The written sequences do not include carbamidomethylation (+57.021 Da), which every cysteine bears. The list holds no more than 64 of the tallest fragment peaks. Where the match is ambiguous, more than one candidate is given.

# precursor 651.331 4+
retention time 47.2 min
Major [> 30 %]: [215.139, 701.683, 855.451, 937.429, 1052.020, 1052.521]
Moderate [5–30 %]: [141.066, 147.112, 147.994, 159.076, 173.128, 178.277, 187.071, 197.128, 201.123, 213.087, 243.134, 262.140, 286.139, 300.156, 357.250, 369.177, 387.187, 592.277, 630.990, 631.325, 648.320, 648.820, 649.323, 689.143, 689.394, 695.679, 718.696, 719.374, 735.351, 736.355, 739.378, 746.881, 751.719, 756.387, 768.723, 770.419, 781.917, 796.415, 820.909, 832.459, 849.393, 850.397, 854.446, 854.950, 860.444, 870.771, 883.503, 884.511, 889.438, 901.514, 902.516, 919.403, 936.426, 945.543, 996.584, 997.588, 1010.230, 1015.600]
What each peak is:
m/z 701.68: y17+++
m/z 1052.52: y17++ 13C
m/z 1052.02: y17++
m/z 369.18: b4-H2O+
m/z 889.44: y14++
m/z 631.33: y15+++ 13C
m/z 187.07: b2+
m/z 739.38: y18+++
m/z 820.91: y13++
m/z 300.16: b3+
m/z 147.11: y1+
m/z 630.99: y15+++
m/z 756.39: y12++
m/z 159.08: a2+
m/z 387.19: b4+
Putative peptide: ADLSIPDLHEIVTEELEERHEK
Probability: 0.90
Mods: none; Molecular formula: C112H180N30O41; Backbone bonds with an ion: 9 of 21

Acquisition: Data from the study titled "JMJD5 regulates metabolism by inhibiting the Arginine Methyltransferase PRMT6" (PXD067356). The study covers Homo sapiens and Mus musculus. Experimental condition: genotype: JMJD5 wild type. Digestion was done with trypsin. Instrument and fragmentation method: Orbitrap Fusion Lumos, HCD.